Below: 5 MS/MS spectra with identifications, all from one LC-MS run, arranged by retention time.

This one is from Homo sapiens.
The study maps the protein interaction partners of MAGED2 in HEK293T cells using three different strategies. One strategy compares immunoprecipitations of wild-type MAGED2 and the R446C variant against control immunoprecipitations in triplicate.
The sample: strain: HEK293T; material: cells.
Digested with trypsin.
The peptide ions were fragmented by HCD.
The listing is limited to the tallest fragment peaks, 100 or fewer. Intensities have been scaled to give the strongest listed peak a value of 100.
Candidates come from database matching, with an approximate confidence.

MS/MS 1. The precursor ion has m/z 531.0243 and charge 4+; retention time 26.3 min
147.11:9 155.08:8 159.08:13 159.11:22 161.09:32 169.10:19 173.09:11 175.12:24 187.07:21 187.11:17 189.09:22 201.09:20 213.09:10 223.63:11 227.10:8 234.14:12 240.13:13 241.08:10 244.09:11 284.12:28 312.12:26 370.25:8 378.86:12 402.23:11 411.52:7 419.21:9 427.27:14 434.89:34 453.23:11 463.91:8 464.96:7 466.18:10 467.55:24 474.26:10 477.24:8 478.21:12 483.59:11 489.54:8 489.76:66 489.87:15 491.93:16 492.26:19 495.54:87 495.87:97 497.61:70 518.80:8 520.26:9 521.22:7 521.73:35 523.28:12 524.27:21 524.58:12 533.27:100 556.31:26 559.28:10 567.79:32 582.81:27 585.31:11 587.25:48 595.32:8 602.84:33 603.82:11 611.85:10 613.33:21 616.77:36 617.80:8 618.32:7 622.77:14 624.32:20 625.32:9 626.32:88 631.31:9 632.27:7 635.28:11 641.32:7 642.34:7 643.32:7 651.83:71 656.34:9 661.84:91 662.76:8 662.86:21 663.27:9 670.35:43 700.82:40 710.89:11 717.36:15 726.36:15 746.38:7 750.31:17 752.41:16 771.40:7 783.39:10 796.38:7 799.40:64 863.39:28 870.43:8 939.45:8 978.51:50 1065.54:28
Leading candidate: KLGAGEGGEASVSPEKTSTTSK
Posterior probability: 99%
Modifications: none | Chemical formula: C87H149N25O36 | Monoisotopic mass: 2120.0597 Da | Bonds covered: 15 of 21
Peak annotations:
| m/z | ion |
|---|---|
| 147.11 | y1 +K |
| 234.14 | y2 +S |
| 523.28 | y5 +STT |
| 624.32 | y6 +T |
| 752.41 | y7 +K |
| 978.51 | y9 +PE |
| 489.76 | y9++ |
| 1065.54 | y10 +S |
| 533.27 | y10++ |
| 582.81 | y11++ +V |
| 626.32 | y12++ +S |
| 661.84 | y13++ +A |
| 726.36 | y14++ +E |
| 783.39 | y16++ +GG |
| 370.25 | b4 |
| 427.27 | b5 +G |
| 556.31 | b6 +E |
| 613.33 | b7 +G |
| 670.35 | b8 +G |
| 799.40 | b9 +E |
| 870.43 | b10 +A |
| 524.27 | y10-H2O++ |
| 717.36 | y14-H2O++ |
| 595.32 | b7-H2O |
| 939.45 | b11-H2O |
| 520.26 | b12-NH3++ |
| 771.40 | a9 |
| 244.09 | internal GEG |

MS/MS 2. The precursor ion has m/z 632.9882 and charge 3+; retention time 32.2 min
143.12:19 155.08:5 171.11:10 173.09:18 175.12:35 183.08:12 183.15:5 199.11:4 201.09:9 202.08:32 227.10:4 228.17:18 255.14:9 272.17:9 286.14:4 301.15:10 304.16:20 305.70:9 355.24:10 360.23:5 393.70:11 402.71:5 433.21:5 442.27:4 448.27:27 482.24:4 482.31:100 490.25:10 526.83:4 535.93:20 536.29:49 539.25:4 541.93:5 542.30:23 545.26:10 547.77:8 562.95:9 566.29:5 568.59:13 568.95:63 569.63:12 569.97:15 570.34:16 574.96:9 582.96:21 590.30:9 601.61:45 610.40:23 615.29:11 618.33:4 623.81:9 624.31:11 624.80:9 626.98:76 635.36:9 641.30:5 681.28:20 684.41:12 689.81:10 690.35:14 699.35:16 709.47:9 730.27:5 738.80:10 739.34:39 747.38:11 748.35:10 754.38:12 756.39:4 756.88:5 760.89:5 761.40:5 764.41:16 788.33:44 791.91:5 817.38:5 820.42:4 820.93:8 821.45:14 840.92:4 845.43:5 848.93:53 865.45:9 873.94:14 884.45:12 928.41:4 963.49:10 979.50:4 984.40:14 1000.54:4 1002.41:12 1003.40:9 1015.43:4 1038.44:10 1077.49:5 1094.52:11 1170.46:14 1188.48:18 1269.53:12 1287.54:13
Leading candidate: EAGGASREEN[Deamidated]GEVKPLPR
Posterior probability: 99%
Modifications: deamidation on N10 | Chemical formula: C78H129N25O30 | Monoisotopic mass: 1895.9337 Da | Bonds covered: 11 of 17
Peak annotations:
| m/z | ion |
|---|---|
| 175.12 | y1 +R |
| 272.17 | y2 +P |
| 482.31 | y4 +PL |
| 610.40 | y5 +K |
| 305.70 | y5++ |
| 709.47 | y6 +V |
| 355.24 | y6++ |
| 448.27 | y8++ +GE |
| 756.39 | y13++ |
| 791.91 | y14++ +A |
| 820.42 | y15++ +G |
| 848.93 | y16++ +G |
| 566.29 | y16+++ |
| 884.45 | y17++ +A |
| 201.09 | b2 +EA |
| 1002.41 | b10 |
| 1188.48 | b12 +GE |
| 1287.54 | b13 +V |
| 255.14 | y2-NH3 |
| 747.38 | y13-H2O++ |
| 183.08 | b2-H2O |
| 984.40 | b10-H2O |
| 1170.46 | b12-H2O |
| 1269.53 | b13-H2O |
| 173.09 | a2 |
| 626.98 | p-H2O+++ |
| 286.14 | internal GEV |

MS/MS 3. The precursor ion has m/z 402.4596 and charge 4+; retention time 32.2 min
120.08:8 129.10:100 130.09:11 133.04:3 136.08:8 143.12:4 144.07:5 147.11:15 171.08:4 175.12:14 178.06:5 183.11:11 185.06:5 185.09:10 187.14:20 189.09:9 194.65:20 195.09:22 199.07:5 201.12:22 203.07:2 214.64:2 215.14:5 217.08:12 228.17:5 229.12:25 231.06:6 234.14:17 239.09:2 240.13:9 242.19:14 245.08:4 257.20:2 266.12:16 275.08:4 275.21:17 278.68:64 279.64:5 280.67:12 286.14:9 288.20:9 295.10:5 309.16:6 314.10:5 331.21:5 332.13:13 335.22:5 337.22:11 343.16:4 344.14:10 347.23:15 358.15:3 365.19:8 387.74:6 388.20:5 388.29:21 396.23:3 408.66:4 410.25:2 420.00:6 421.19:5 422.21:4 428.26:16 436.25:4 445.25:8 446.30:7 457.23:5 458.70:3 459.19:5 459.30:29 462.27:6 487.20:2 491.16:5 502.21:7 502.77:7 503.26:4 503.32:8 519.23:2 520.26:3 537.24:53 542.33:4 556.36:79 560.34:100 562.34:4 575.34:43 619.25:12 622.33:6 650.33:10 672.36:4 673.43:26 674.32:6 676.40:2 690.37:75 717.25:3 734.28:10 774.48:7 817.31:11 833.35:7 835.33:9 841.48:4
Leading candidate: VKC[Carbamidomethyl]NTDDTIGDLKK
Posterior probability: 99%
Modifications: carbamidomethylation on C3 | Chemical formula: C66H115N19O25S | Monoisotopic mass: 1605.8032 Da | Bonds covered: 12 of 13
Peak annotations:
| m/z | ion |
|---|---|
| 147.11 | y1 +K |
| 275.21 | y2 +K |
| 388.29 | y3 +L |
| 194.65 | y3++ |
| 503.32 | y4 +D |
| 560.34 | y5 +G |
| 280.67 | y5++ |
| 673.43 | y6 +I |
| 337.22 | y6++ |
| 774.48 | y7 +T |
| 387.74 | y7++ |
| 445.25 | y8++ +D |
| 502.77 | y9++ +D |
| 503.26 | y13+++ |
| 228.17 | b2 +VK |
| 388.20 | b3 +C[Carbamidomethyl] |
| 833.35 | b7 |
| 129.10 | y1-H2O |
| 130.09 | y1-NH3 |
| 257.20 | y2-H2O |
| 542.33 | y5-H2O |
| 436.25 | y8-H2O++ |
| 408.66 | b7-NH3++ |
| 458.70 | b8-H2O++ |
| 459.19 | b8-NH3++ |
| 286.14 | internal IGD |
| 491.16 | internal C[Carbamidomethyl]NTD |
| 133.04 | C(cam) immonium |

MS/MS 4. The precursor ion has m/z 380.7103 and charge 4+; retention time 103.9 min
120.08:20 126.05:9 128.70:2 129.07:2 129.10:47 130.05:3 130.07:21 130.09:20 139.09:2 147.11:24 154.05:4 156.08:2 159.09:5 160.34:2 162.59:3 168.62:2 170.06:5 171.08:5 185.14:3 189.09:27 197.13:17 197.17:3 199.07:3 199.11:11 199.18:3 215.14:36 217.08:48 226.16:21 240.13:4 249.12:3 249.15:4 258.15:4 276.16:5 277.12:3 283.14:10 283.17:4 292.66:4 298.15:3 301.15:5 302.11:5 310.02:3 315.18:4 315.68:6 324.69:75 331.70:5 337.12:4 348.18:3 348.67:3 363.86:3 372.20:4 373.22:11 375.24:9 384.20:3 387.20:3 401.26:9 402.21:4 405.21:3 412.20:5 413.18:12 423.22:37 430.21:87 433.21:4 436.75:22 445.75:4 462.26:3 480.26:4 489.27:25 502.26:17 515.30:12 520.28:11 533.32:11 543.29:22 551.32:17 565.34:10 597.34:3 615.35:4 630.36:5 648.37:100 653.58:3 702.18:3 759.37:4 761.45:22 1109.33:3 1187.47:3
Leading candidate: KWDLSELPKFEK
Posterior probability: 99%
Modifications: none | Chemical formula: C72H110N16O20 | Monoisotopic mass: 1518.8082 Da | Bonds covered: 10 of 11
Peak annotations:
| m/z | ion |
|---|---|
| 147.11 | y1 +K |
| 276.16 | y2 +E |
| 423.22 | y3 +F |
| 551.32 | y4 +K |
| 648.37 | y5 +P |
| 324.69 | y5++ |
| 761.45 | y6 +L |
| 445.75 | y7++ +E |
| 489.27 | y8++ +S |
| 315.18 | b2 +KW |
| 430.21 | b3 +D |
| 543.29 | b4 +L |
| 759.37 | b6 +SE |
| 129.10 | y1-H2O |
| 130.09 | y1-NH3 |
| 258.15 | y2-H2O |
| 405.21 | y3-H2O |
| 630.36 | y5-H2O |
| 315.68 | y5-H2O++ |
| 436.75 | y7-H2O++ |
| 480.26 | y8-H2O++ |
| 298.15 | b2-NH3 |
| 412.20 | b3-H2O |
| 413.18 | b3-NH3 |
| 402.21 | a3 |
| 515.30 | a4 |
| 189.09 | internal SE-CO |
| 199.07 | internal SE-H2O |
| 217.08 | internal SE |
| 226.16 | internal PK |
| 249.12 | internal FE-CO |
| 277.12 | internal FE |
| 302.11 | internal WD |
| 373.22 | internal PKF |
| 502.26 | internal PKFE |
| 120.08 | F immonium |
| 159.09 | W immonium |

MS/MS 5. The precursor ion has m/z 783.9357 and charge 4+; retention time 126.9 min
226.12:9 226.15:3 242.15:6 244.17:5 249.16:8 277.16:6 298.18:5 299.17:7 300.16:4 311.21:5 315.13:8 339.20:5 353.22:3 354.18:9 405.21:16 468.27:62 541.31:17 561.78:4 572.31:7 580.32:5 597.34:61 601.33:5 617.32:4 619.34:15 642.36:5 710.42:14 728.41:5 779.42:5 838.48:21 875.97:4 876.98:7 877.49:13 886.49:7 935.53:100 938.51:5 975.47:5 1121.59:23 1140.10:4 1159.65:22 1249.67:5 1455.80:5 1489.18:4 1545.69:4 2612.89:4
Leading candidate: LYQLTPKPFAPAGATLTIQGEPGALPQQPK
Posterior probability: 90%
Modifications: none | Chemical formula: C145H230N36O41 | Monoisotopic mass: 3131.7019 Da | Bonds covered: 11 of 29
Peak annotations:
| m/z | ion |
|---|---|
| 244.17 | y2 +PK |
| 597.34 | y5 +PQQ |
| 299.17 | y5++ |
| 710.42 | y6 +L |
| 838.48 | y8 +GA |
| 935.53 | y9 +P |
| 468.27 | y9++ |
| 1121.59 | y11 +GE |
| 277.16 | b2 +LY |
| 405.21 | b3 +Q |
| 619.34 | b5 +LT |
| 1159.65 | b10 |
| 1455.80 | b14 |
| 728.41 | b14++ |
| 226.15 | y2-H2O |
| 601.33 | b5-H2O |
| 876.98 | b17-H2O++ |
| 249.16 | a2 |
| 779.42 | p-H2O++++ |
| 226.12 | internal PQ |
| 242.15 | internal QL |
| 315.13 | internal QGE |
| 339.20 | internal LPQ |
| 354.18 | internal PQQ |
| 541.31 | internal PKPFA |
| 877.49 | b17-H2O++ M+1 |